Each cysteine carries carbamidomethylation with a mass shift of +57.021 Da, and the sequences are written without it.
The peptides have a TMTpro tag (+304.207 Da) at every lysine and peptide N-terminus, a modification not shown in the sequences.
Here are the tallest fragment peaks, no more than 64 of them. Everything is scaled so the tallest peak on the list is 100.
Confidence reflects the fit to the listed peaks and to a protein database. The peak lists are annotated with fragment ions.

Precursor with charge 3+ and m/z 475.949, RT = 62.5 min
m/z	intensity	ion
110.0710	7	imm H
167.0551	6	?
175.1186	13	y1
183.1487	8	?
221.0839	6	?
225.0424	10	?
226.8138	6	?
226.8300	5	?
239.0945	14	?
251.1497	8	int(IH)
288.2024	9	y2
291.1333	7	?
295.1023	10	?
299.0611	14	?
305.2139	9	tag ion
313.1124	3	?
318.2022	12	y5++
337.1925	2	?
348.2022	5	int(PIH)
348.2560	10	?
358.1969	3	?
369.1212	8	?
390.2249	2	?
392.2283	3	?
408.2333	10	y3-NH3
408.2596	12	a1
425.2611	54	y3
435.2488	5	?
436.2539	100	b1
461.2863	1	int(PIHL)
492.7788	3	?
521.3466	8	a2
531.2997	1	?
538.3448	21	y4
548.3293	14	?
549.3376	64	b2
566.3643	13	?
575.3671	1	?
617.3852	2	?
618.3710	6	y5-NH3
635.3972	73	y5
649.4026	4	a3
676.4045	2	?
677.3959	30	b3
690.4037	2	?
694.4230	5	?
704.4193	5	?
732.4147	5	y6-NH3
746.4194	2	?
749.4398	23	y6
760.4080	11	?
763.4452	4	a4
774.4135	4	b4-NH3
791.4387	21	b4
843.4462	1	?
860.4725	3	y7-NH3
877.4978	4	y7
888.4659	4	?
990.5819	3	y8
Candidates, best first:
  MLQNPIHLR 99%
Mods: only the fixed ones | Formula: C57[13C]7H109N17[15N]2O15S | Calculated mass: 1424.8247 Da | Cleavages seen: 8 of 8 | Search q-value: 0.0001 | Order taken from the database: none

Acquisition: Proteolysis: trypsin. The instrument used was Orbitrap Fusion Lumos.